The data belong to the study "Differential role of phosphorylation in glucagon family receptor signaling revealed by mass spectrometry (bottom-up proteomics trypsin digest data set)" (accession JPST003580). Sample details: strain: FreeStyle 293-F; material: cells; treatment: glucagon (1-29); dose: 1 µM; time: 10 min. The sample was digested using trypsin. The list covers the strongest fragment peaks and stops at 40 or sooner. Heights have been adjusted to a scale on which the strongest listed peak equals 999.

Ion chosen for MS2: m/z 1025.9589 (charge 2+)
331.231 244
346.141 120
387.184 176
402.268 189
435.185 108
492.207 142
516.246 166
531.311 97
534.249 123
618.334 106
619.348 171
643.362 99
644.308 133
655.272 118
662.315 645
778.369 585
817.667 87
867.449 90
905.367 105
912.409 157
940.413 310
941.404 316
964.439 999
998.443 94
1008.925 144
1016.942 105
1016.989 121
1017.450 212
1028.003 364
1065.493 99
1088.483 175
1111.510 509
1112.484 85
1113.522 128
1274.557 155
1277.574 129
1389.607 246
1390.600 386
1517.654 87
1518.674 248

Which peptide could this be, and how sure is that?
VADTFQDYFGEC[Carbamidomethyl]SEAAIK
Confidence in the match: very high

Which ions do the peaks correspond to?
* 331.231 = y3
* 387.184 = b4
* 402.268 = y4
* 435.185 = int ADTF
* 492.207 = int DTFQ
* 516.246 = b5-18
* 531.311 = y5
* 534.249 = b5
* 618.334 = y6
* 644.308 = b6-18
* 662.315 = b6
* 778.369 = y7
* 912.409 = a8
* 940.413 = b8
* 964.439 = y9
* 1016.942 = precursor-18(2+)
* 1017.450 = precursor-17(2+)
* 1111.510 = y10
* 1274.557 = y11
* 1389.607 = y12
* 1390.600 = y12 M+1
* 1517.654 = y13

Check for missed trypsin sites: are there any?
No missed cleavages.

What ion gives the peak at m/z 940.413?
m/z 940.413 is due to b8, that is, the first 8 residues (VADTFQDY), charge 1+.